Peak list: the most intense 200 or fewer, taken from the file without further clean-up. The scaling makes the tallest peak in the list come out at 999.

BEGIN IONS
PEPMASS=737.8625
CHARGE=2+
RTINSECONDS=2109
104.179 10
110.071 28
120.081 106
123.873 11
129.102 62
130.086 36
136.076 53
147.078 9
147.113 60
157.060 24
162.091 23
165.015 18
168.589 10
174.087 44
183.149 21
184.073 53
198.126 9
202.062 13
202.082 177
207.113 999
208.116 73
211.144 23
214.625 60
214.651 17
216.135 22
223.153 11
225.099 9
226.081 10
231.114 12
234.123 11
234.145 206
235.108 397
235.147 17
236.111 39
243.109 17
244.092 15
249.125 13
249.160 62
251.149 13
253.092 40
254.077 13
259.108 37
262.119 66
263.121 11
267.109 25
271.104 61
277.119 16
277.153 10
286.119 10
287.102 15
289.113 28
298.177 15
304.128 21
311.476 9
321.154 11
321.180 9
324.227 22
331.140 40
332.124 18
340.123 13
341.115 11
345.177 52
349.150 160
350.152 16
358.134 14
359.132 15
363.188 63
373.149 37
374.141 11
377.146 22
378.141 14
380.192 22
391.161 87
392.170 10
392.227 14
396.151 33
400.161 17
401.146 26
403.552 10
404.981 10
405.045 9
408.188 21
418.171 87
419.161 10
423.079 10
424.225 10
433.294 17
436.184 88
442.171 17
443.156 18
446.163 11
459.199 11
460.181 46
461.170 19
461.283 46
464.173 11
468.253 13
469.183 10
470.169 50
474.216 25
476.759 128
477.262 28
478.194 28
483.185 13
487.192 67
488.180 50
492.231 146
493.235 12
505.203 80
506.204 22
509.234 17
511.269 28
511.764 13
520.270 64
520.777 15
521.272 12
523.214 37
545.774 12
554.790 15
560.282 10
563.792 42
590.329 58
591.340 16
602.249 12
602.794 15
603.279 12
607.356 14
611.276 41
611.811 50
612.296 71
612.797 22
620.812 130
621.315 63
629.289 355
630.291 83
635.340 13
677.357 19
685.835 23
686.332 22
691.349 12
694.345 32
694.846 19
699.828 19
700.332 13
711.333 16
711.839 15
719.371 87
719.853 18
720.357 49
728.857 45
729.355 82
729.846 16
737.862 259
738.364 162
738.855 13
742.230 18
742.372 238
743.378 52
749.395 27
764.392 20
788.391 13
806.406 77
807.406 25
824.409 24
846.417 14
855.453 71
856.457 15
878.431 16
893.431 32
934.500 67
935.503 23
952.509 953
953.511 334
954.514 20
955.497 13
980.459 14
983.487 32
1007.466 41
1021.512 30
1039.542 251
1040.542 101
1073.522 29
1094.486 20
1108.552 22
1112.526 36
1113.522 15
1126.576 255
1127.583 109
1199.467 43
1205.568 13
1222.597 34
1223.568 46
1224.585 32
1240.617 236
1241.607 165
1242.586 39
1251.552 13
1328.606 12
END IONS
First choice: SFNSSPILHEESK - high, 99%
Modifications: none
Chemical formula: C64H99N17O23
Theoretical neutral mass: 1473.7100 Da
Error: +0.3 ppm
Matched intensity: 77%
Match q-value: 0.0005
Protein's organism: Saccharomyces cerevisiae
Observed mass: 1473.710 Da
Stretches of unproven order: none
Labelled peaks:
* 110.071 = imm(H)
* 120.081 = imm(F)
* 129.102 = y1-H2O
* 130.086 = y1-NH3
* 147.113 = y1
* 174.087 = int. NS-CO
* 183.149 = int. PI-CO
* 184.073 = int. NS-H2O
* 202.082 = int. NS
* 207.113 = a2
* 208.116 = a2 M+1
* 211.144 = int. PI
* 216.135 = y2-H2O
* 234.123 = int. FN-CO
* 234.145 = y2
* 235.108 = b2
* 235.147 = y2 M+1
* 236.111 = b2 M+1
* 251.149 = int. LH
* 262.119 = int. FN
* 263.121 = int. FN M+1
* 267.109 = int. HE
* 271.104 = int. NSS-H2O
* 289.113 = int. NSS
* 298.177 = int. SPI
* 321.154 = a3
* 324.227 = int. PIL
* 331.140 = b3-H2O
* 332.124 = b3-NH3
* 345.177 = y3-H2O
* 349.150 = b3
* 350.152 = b3 M+1
* 363.188 = y3
* 378.141 = int. HEE-H2O
* 380.192 = int. LHE
* 396.151 = int. HEE
* 408.188 = a4
* 418.171 = b4-H2O
* 436.184 = b4
* 461.283 = int. PILH
* 474.216 = y4-H2O
* 476.759 = y8(2+)
* 477.262 = y8(2+) M+1
* 483.185 = int. HEES
* 492.231 = y4
* 493.235 = y4 M+1
* 505.203 = b5-H2O
* 506.204 = b5-H2O M+1
* 509.234 = int. LHEE
* 511.269 = y9-H2O(2+)
* 511.764 = y9-NH3(2+)
* 520.270 = y9(2+)
* 523.214 = b5
* 554.790 = y10-H2O(2+)
* 563.792 = y10(2+)
* 590.329 = int. PILHE
* 611.276 = y5-H2O
* 611.811 = y11-H2O(2+)
* 620.812 = y11(2+)
* 621.315 = y11(2+) M+1
* 629.289 = y5
* 630.291 = y5 M+1
* 685.835 = y12-NH3(2+)
* 686.332 = y12-NH3(2+) M+1
* 694.345 = y12(2+)
* 694.846 = y12(2+) M+1
* 719.371 = int. PILHEE
* 728.857 = precursor-H2O(2+)
* 729.355 = precursor-NH3(2+)
* 737.862 = precursor(2+)
* 738.364 = precursor(2+) M+1
* 742.372 = y6
* 743.378 = y6 M+1
* 855.453 = y7
* 856.457 = y7 M+1
* 934.500 = y8-H2O
* 935.503 = y8-H2O M+1
* 952.509 = y8
* 953.511 = y8 M+1
* 954.514 = y8 M+2
* 955.497 = a9
* 983.487 = b9
* 1039.542 = y9
* 1040.542 = y9 M+1
* 1108.552 = y10-H2O
* 1126.576 = y10
* 1127.583 = y10 M+1
* 1222.597 = y11-H2O
* 1223.568 = b11-H2O
* 1240.617 = y11
* 1328.606 = b12

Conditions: Organism of origin: Saccharomyces cerevisiae. Enzyme: trypsin. Fragmentation: HCD; instrument: Q Exactive HF-X.